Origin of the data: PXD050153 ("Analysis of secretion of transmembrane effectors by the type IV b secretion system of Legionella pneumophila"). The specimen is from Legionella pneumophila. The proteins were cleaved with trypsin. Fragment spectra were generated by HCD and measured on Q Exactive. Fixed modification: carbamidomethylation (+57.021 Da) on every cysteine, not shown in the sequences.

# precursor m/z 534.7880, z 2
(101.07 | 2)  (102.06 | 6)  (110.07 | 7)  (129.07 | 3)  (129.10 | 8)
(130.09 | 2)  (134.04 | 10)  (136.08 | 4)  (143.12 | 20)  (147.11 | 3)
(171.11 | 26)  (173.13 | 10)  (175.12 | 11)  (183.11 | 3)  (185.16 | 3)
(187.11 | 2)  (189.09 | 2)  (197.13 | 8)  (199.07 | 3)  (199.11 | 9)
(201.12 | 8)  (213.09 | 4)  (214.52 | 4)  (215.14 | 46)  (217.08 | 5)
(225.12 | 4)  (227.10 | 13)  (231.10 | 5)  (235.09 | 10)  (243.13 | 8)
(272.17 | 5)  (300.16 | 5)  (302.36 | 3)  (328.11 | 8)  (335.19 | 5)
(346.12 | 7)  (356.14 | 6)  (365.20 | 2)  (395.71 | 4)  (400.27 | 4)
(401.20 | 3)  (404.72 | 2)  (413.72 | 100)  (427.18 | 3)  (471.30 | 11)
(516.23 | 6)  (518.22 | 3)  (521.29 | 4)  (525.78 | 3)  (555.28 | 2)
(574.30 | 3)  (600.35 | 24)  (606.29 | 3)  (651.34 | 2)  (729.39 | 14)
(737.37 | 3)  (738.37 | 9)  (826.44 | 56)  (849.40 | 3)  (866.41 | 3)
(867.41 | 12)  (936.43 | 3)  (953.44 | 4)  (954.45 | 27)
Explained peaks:
- 175.12: y1
- 272.17: y2
- 400.27: y3
- 471.30: y4
- 600.35: y5
- 729.39: y6
- 365.20: y6²⁺
- 826.44: y7
- 413.72: y7²⁺
- 243.13: b2
- 404.72: y7-H2O²⁺
- 225.12: b2-H2O
- 102.06: a1
- 215.14: a2
- 525.78: prec-H2O²⁺
- 199.11: internal PE-CO
- 227.10: internal PE
- 356.14: internal PEE
- 427.18: internal PEEA
- 555.28: internal PEEAK
Interpretation: EIPEEAKPR [high]
Precursor mass error: +0.3 ppm | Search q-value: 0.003